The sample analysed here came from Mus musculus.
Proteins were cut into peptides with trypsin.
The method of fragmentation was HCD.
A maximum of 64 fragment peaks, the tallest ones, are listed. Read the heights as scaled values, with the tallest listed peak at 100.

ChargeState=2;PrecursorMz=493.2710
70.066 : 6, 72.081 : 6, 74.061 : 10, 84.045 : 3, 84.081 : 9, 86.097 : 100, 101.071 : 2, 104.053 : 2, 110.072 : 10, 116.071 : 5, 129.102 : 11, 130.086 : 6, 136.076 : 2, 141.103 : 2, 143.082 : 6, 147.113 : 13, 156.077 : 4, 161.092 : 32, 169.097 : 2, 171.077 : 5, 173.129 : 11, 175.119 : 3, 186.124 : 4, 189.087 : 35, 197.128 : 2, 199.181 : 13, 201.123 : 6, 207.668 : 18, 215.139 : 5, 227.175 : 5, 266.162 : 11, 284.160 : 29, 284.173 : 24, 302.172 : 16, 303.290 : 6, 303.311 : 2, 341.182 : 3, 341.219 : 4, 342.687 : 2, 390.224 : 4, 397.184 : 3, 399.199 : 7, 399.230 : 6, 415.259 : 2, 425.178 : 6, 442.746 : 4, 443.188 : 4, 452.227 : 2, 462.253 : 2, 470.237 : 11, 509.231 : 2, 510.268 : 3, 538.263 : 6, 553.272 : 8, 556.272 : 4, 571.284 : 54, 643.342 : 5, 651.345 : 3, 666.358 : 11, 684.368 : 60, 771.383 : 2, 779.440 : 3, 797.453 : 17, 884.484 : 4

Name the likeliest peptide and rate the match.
{"TSILTADHK": "secure, 99%"}

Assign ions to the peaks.
86.097 (Imm-L/I), 684.368 (y6), 571.284 (y5), 189.087 (b2), 161.092 (a2), 284.160 (b3-H2O), 284.173 (y2), 797.453 (y7), 302.172 (b3), 147.113 (y1), 199.181 (int. IL-CO), 173.129 (int. SI-CO), 266.162 (y2-H2O), 666.358 (y6-H2O), 470.237 (y4), 129.102 (y1-H2O), 110.072 (Imm-H), 74.061 (a1), 84.081 (Imm-K-NH3), 553.272 (y5-H2O), 399.199 (y3), 399.230 (y7^2), 425.178 (int. TADH), 201.123 (int. SI), 130.086 (y1-NH3), 171.077 (b2-H2O), 227.175 (int. IL), 215.139 (int. LT), 442.746 (y8^2), 390.224 (y7-H2O^2), 884.484 (y8), 779.440 (y7-H2O), 415.259 (b4), 197.128 (int. LT-H2O), 342.687 (y6^2), 452.227 (y4-H2O)

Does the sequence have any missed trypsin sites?
No site was missed.

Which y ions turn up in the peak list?
y1, y2, y3, y4, y5, y6, y7 and y8.

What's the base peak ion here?
m/z 86.097 = Imm-L/I; the immonium ion of leucine or isoleucine.